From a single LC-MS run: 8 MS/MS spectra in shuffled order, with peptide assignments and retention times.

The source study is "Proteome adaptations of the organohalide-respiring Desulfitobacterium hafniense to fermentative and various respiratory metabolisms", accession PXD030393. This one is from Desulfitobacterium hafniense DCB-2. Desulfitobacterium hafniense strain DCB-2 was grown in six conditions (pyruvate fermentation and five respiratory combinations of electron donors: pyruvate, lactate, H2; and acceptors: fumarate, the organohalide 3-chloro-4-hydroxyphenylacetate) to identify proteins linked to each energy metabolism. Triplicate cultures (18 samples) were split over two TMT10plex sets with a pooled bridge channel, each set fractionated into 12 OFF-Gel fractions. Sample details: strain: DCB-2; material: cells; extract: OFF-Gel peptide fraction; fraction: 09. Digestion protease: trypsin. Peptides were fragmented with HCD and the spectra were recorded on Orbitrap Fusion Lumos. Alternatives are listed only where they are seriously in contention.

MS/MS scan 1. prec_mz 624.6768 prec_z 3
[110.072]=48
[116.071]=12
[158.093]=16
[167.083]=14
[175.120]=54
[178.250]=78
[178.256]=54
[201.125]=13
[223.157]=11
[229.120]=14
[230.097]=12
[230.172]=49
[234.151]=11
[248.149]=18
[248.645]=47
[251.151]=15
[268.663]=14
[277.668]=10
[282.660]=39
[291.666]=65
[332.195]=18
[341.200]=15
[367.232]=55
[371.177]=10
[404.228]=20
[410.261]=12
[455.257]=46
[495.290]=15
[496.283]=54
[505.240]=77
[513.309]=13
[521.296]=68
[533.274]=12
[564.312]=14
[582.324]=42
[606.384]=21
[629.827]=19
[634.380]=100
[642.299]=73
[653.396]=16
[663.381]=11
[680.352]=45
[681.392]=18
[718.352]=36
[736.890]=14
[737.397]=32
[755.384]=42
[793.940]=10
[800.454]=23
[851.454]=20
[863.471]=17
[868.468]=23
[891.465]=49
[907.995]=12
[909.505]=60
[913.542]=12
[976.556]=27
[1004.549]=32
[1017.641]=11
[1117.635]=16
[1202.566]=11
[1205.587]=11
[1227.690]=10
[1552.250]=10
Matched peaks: 175.120 [y_1 +R], 505.240 [y_5], 642.299 [y_6 +H], 755.384 [y_7 +L], 868.468 [y_8 +I], 521.296 [b_2 +[TMT6plex]-YQ], 634.380 [b_3 +L], 891.465 [b_5 +PC[Carbamidomethyl]], 1004.549 [b_6 +L], 1117.635 [b_7 +I], 158.093 [y_1-NH3], 606.384 [a_3], 863.471 [a_5], 976.556 [a_6], 371.177 [LPC[Carbamidomethyl] internal], 110.072 [imm H], 230.172 [tag ion]
Sequence: [TMT6plex]-YQLPC[Carbamidomethyl]LILHGTGDR
How sure: very strong, 99%
Alternative assignments: nothing close
RT (min): 94.3

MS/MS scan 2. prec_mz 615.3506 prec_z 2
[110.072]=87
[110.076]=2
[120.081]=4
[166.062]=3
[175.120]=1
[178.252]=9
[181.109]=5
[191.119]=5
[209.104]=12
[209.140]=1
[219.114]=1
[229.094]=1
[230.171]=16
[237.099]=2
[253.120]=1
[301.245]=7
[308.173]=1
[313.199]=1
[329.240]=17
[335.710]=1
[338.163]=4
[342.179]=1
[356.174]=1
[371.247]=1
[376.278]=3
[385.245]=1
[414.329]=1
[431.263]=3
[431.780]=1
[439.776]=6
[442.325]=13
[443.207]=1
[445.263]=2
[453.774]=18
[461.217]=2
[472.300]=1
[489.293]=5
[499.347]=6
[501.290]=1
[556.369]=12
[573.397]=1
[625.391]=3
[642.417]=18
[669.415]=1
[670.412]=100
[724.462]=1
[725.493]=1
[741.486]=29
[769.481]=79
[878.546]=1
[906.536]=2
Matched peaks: 253.120 [y_2 +FS], 461.217 [y_4 +HA], 329.240 [b_1 +[TMT6plex]-V], 442.325 [b_2 +I], 499.347 [b_3 +G], 556.369 [b_4 +G], 670.412 [b_5 +N], 769.481 [b_6 +V], 906.536 [b_7 +H], 453.774 [b_7++], 489.293 [b_8++ +A], 443.207 [y_4-H2O], 445.263 [b_7-NH3++], 301.245 [a_1], 414.329 [a_2], 642.417 [a_5], 741.486 [a_6], 878.546 [a_7], 181.109 [HA-CO internal], 191.119 [AF-CO internal], 209.104 [HA internal], 219.114 [AF internal], 229.094 [GGN internal], 308.173 [VHA internal], 342.179 [IGGN internal], 356.174 [HAF internal], 110.072 [imm H], 120.081 [imm F], 230.171 [tag ion]
Sequence: [TMT6plex]-VIGGNVHAFS
How sure: very strong, 99%
Alternative assignments: nothing close
RT (min): 79.6

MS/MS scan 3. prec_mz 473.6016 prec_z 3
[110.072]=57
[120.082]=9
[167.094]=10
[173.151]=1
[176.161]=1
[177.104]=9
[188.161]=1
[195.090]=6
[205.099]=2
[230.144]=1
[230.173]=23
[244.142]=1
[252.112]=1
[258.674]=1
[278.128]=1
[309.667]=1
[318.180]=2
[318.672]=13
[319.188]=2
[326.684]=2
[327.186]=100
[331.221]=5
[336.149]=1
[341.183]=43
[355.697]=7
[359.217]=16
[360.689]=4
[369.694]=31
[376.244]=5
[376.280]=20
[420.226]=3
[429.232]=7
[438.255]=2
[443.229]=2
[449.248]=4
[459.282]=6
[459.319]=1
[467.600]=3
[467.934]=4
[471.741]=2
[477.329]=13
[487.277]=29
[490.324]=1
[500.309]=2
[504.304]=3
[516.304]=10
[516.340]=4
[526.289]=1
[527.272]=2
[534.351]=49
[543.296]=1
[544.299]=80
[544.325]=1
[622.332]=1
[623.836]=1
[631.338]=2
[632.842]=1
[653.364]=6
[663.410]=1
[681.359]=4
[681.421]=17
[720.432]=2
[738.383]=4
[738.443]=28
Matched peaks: 376.280 [y_1 +K[TMT6plex]], 477.329 [y_2 +T], 534.351 [y_3 +G], 681.421 [y_4 +F], 738.443 [y_5 +G], 438.255 [y_6++ +H], 359.217 [b_1 +[TMT6plex]-E], 487.277 [b_2 +Q], 544.299 [b_3 +G], 681.359 [b_4 +H], 341.183 [b_4++], 738.383 [b_5 +G], 369.694 [b_5++], 443.229 [b_6++ +F], 471.741 [b_7++ +G], 459.319 [y_2-H2O], 516.340 [y_3-H2O], 258.674 [y_3-H2O++], 663.410 [y_4-H2O], 720.432 [y_5-H2O], 526.289 [b_3-H2O], 527.272 [b_3-NH3], 360.689 [b_5-H2O++], 331.221 [a_1], 459.282 [a_2], 516.304 [a_3], 653.364 [a_4], 467.600 [precursor-H2O+++], 167.094 [GH-CO internal], 177.104 [GF-CO internal], 195.090 [GH internal], 205.099 [GF internal], 252.112 [GHG internal], 110.072 [imm H], 120.082 [imm F], 230.173 [tag ion], 467.934 [precursor-H2O+++ isotope]
Sequence: [TMT6plex]-EQGHGFGTK[TMT6plex]
How sure: very strong, 99%
Alternative assignments: nothing close
RT (min): 52.7

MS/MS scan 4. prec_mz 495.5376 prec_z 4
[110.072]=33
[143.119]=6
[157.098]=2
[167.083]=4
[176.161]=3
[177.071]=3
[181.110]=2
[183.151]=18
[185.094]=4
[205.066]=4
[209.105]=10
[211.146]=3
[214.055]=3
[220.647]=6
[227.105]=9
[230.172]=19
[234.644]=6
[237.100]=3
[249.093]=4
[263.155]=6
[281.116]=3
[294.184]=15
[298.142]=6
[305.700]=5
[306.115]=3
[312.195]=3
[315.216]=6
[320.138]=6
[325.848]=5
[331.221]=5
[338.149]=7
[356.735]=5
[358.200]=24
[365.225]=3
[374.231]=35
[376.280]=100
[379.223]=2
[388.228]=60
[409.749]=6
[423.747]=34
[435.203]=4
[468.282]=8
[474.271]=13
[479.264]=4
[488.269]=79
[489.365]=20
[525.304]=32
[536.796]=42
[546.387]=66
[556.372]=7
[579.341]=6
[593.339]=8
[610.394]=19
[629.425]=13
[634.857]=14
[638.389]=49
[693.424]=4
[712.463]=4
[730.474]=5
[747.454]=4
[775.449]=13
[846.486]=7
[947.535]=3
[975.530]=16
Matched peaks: 376.280 [y_1 +K[TMT6plex]], 489.365 [y_2 +L], 546.387 [y_3 +G], 693.424 [y_4 +M[Oxidation]], 331.221 [b_1 +[TMT6plex]-T], 468.282 [b_2 +H], 234.644 [b_2++], 525.304 [b_3 +G], 263.155 [b_3++], 638.389 [b_4 +I], 775.449 [b_5 +H], 388.228 [b_5++], 846.486 [b_6 +A], 423.747 [b_6++], 975.530 [b_7 +E], 488.269 [b_7++], 325.848 [b_7+++], 536.796 [b_8++ +P], 358.200 [b_8+++], 593.339 [b_9++ +I], 629.425 [y_4-CH4SO], 730.474 [y_5-CH4SO], 379.223 [b_5-H2O++], 479.264 [b_7-H2O++], 634.857 [b_10-H2O++], 610.394 [a_4], 747.454 [a_5], 947.535 [a_7], 177.071 [M[Oxidation]G-CO internal], 181.110 [HA-CO internal], 183.151 [PI-CO internal], 205.066 [M[Oxidation]G internal], 209.105 [HA internal], 211.146 [PI internal], 227.105 [EP internal], 249.093 [TM[Oxidation] internal], 294.184 [PIT-H2O internal], 298.142 [AEP internal], 306.115 [TM[Oxidation]G internal], 312.195 [PIT internal], 320.138 [HAE-H2O internal], 338.149 [HAE internal], 435.203 [HAEP internal], 110.072 [imm H], 230.172 [tag ion]
Sequence: [TMT6plex]-THGIHAEPITM[Oxidation]GLK[TMT6plex]
How sure: very strong, 99%
Alternative assignments: nothing close
RT (min): 67.0

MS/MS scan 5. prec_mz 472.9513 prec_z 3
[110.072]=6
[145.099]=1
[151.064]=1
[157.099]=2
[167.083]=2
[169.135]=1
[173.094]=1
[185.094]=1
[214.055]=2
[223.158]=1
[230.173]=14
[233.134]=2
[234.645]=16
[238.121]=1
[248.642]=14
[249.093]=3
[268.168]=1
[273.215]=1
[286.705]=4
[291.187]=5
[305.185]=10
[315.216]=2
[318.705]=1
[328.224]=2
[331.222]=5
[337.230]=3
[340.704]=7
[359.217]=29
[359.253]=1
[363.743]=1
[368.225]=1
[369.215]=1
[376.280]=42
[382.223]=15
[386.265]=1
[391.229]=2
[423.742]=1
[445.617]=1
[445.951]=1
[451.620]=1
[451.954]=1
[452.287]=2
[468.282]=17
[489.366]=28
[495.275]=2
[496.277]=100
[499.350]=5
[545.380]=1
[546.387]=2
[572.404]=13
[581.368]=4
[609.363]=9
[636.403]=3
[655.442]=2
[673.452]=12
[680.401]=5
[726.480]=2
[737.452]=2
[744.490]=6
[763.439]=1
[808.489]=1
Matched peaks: 376.280 [y_1 +K[TMT6plex]], 489.366 [y_2 +I], 636.403 [y_3 +M[Oxidation]], 318.705 [y_3++], 737.452 [y_4 +T], 808.489 [y_5 +A], 359.217 [b_1 +[TMT6plex]-E], 496.277 [b_2 +H], 248.642 [b_2++], 609.363 [b_3 +I], 305.185 [b_3++], 680.401 [b_4 +A], 340.704 [b_4++], 391.229 [b_5++ +T], 359.253 [y_1-NH3], 572.404 [y_3-CH4SO], 286.705 [y_3-CH4SO++], 673.452 [y_4-CH4SO], 744.490 [y_5-CH4SO], 452.287 [y_6-H2O++], 763.439 [b_5-H2O], 382.223 [b_5-H2O++], 331.222 [a_1], 468.282 [a_2], 581.368 [a_3], 451.620 [precursor-CH4SO+++], 145.099 [AT-CO internal], 173.094 [AT internal], 249.093 [TM[Oxidation] internal], 110.072 [imm H], 230.173 [tag ion], 451.954 [precursor-CH4SO+++ isotope]
Sequence: [TMT6plex]-EHIATM[Oxidation]IK[TMT6plex]
How sure: very strong, 99%
Alternative assignments: nothing close
RT (min): 62.1

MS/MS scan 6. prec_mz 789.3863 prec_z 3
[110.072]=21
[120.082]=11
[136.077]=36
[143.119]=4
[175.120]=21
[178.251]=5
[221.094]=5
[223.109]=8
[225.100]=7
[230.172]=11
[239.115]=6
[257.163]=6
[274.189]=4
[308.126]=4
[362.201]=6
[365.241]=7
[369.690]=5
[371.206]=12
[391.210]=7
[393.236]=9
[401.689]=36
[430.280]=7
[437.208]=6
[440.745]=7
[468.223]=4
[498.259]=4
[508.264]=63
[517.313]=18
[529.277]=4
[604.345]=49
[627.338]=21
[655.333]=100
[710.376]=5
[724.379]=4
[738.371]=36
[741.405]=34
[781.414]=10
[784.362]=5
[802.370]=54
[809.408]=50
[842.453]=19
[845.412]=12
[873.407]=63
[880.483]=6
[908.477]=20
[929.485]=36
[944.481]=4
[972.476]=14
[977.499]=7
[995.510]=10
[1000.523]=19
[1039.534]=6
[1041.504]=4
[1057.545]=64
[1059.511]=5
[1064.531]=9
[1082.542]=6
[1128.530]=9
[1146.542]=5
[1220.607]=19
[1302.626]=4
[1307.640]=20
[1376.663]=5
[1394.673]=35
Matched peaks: 175.120 [y_1 +R], 274.189 [y_2 +V], 430.280 [y_4 +GV], 517.313 [y_5 +S], 604.345 [y_6 +S], 741.405 [y_7 +H], 371.206 [y_7++], 842.453 [y_8 +T], 929.485 [y_9 +S], 1000.523 [y_10 +A], 1057.545 [y_11 +G], 529.277 [y_11++], 1220.607 [y_12 +Y], 1307.640 [y_13 +S], 1394.673 [y_14 +S], 393.236 [b_1 +[TMT6plex]-Y], 508.264 [b_2 +D], 655.333 [b_3 +F], 802.370 [b_4 +M[Oxidation]], 873.407 [b_5 +A], 972.476 [b_6 +V], 1059.511 [b_7 +S], 1146.542 [b_8 +S], 257.163 [y_2-NH3], 724.379 [y_7-NH3], 362.201 [y_7-H2O++], 1039.534 [y_11-H2O], 1376.663 [y_14-H2O], 738.371 [y_15-H2O++], 784.362 [b_4-H2O], 809.408 [b_5-CH4SO], 908.477 [b_6-CH4SO], 995.510 [b_7-CH4SO], 1041.504 [b_7-H2O], 1082.542 [b_8-CH4SO], 1128.530 [b_8-H2O], 1302.626 [b_10-CH4SO], 365.241 [a_1], 627.338 [a_3], 845.412 [a_5], 944.481 [a_6], 221.094 [YG internal], 225.100 [HS internal], 239.115 [TH internal], 308.126 [SYG internal], 437.208 [VSSY internal], 110.072 [imm H], 120.082 [imm F], 136.077 [imm Y], 230.172 [tag ion]
Sequence: [TMT6plex]-YDFM[Oxidation]AVSSYGASTHSSGVVR
How sure: very strong, 99%
Alternative assignments: nothing close
RT (min): 78.3

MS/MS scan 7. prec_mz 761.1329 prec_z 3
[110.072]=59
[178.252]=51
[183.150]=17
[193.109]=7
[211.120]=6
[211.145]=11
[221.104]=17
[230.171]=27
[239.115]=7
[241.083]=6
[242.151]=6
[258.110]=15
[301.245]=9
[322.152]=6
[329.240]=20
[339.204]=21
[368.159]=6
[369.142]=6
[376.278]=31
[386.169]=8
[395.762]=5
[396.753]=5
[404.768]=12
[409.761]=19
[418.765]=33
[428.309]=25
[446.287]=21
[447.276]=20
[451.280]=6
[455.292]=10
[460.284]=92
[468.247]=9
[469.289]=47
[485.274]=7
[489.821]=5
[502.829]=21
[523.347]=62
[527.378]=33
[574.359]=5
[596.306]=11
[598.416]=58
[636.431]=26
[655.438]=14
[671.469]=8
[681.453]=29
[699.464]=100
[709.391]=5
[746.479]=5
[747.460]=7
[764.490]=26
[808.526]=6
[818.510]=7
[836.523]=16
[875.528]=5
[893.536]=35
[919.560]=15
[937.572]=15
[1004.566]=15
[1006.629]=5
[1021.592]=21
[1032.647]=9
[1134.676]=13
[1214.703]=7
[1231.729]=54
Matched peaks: 376.278 [y_1 +K[TMT6plex]], 523.347 [y_2 +F], 636.431 [y_3 +I], 764.490 [y_4 +Q], 893.536 [y_5 +E], 1021.592 [y_6 +Q], 1134.676 [y_7 +L], 1231.729 [y_8 +P], 329.240 [b_1 +[TMT6plex]-V], 428.309 [b_2 +V], 527.378 [b_3 +V], 598.416 [b_4 +A], 699.464 [b_5 +T], 836.523 [b_6 +H], 418.765 [b_6++], 937.572 [b_7 +T], 469.289 [b_7++], 574.359 [b_9++ +IP], 746.479 [y_4-H2O], 747.460 [y_4-NH3], 875.528 [y_5-H2O], 1004.566 [y_6-NH3], 1214.703 [y_8-NH3], 681.453 [b_5-H2O], 818.510 [b_6-H2O], 409.761 [b_6-H2O++], 919.560 [b_7-H2O], 460.284 [b_7-H2O++], 1032.647 [b_8-H2O], 301.245 [a_1], 671.469 [a_5], 808.526 [a_6], 183.150 [IP-CO internal], 211.120 [TH-CO internal], 211.145 [IP internal], 221.104 [TH-H2O internal], 239.115 [TH internal], 242.151 [LQ internal], 258.110 [QE internal], 339.204 [PLQ internal], 368.159 [QEQ-H2O internal], 386.169 [QEQ internal], 468.247 [PLQE internal], 596.306 [PLQEQ internal], 709.391 [PLQEQI internal], 110.072 [imm H], 230.171 [tag ion]
Sequence: [TMT6plex]-VVVATHTIPLQEQIFK[TMT6plex]
How sure: very strong, 99%
Alternative assignments: nothing close
RT (min): 99.1

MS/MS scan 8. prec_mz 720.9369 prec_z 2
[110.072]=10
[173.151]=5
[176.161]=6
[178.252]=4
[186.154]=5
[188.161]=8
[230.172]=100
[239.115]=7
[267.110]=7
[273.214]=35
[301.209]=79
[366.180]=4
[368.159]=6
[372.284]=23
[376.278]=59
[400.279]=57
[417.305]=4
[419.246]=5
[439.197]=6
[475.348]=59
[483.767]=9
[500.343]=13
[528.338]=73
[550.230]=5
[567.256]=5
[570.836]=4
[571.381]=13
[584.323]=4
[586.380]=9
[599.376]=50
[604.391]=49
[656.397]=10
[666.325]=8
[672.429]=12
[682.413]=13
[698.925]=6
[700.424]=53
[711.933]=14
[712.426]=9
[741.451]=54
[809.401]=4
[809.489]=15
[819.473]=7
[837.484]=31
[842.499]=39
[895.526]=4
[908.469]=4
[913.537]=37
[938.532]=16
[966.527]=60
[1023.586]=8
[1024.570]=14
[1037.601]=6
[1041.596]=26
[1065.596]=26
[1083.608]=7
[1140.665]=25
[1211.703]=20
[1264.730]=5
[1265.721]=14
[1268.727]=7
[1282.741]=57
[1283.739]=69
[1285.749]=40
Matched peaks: 376.278 [y_1 +K[TMT6plex]], 475.348 [y_2 +V], 604.391 [y_3 +E], 741.451 [y_4 +H], 842.499 [y_5 +T], 913.537 [y_6 +A], 1041.596 [y_7 +Q], 1140.665 [y_8 +V], 570.836 [y_8++], 301.209 [b_1 +[TMT6plex]-A], 400.279 [b_2 +V], 528.338 [b_3 +Q], 599.376 [b_4 +A], 700.424 [b_5 +T], 837.484 [b_6 +H], 419.246 [b_6++], 966.527 [b_7 +E], 483.767 [b_7++], 1065.596 [b_8 +V], 586.380 [y_3-H2O], 895.526 [y_6-H2O], 1023.586 [y_7-H2O], 1024.570 [y_7-NH3], 682.413 [b_5-H2O], 819.473 [b_6-H2O], 273.214 [a_1], 372.284 [a_2], 500.343 [a_3], 571.381 [a_4], 672.429 [a_5], 809.489 [a_6], 938.532 [a_7], 1037.601 [a_8], 711.933 [precursor-H2O++], 712.426 [precursor-NH3++], 239.115 [TH internal], 267.110 [HE internal], 366.180 [HEV internal], 368.159 [THE internal], 439.197 [ATHE internal], 110.072 [imm H], 230.172 [tag ion]
Sequence: [TMT6plex]-AVQATHEVK[TMT6plex]
How sure: very strong, 99%
Alternative assignments: nothing close
RT (min): 53.4